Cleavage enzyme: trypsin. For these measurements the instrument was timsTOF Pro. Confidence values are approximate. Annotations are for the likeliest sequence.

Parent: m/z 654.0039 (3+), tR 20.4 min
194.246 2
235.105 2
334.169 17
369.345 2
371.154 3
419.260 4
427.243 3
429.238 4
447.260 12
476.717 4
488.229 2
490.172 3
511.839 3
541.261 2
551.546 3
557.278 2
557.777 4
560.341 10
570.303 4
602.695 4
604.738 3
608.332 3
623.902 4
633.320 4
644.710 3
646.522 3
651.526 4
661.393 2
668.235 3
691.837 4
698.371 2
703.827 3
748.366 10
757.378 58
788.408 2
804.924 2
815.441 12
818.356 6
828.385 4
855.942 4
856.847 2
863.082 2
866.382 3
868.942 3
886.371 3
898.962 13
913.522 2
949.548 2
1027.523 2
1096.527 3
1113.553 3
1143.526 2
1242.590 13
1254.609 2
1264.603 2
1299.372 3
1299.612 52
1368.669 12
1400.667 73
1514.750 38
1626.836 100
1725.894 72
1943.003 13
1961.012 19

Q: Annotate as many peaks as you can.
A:
| m/z | ion |
|---|---|
| 429.238 | y4 |
| 698.371 | y7 +PTA |
| 1113.553 | y11 |
| 557.278 | y11++ |
| 1242.590 | y12 +E |
| 1299.612 | y13 +G |
| 1400.667 | y14 +T |
| 757.378 | y15++ +L |
| 1626.836 | y16 +L |
| 1725.894 | y17 +V |
| 898.962 | y18++ +A |
| 235.105 | b2 +YA |
| 334.169 | b3 +V |
| 447.260 | b4 +L |
| 560.341 | b5 +L |
| 661.393 | b6 +T |
| 1096.527 | y11-NH3 |
| 691.837 | y14-H2O++ |
| 748.366 | y15-H2O++ |
| 804.924 | y16-H2O++ |
| 1514.750 | b15-NH3 |
| 419.260 | a4 |

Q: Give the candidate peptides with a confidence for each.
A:
- YAVLLTGESDGRPTAPANK | 99%

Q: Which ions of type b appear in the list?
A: b2, b3, b4, b5 and b6.

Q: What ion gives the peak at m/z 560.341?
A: Ion b5 is the peak at m/z 560.341: the first 5 residues (YAVLL), charge 1+.

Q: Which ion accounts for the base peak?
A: Peak at m/z 1626.836, assigned y16: the last 16 residues (LLTGESDGRPTAPANK), charge 1+.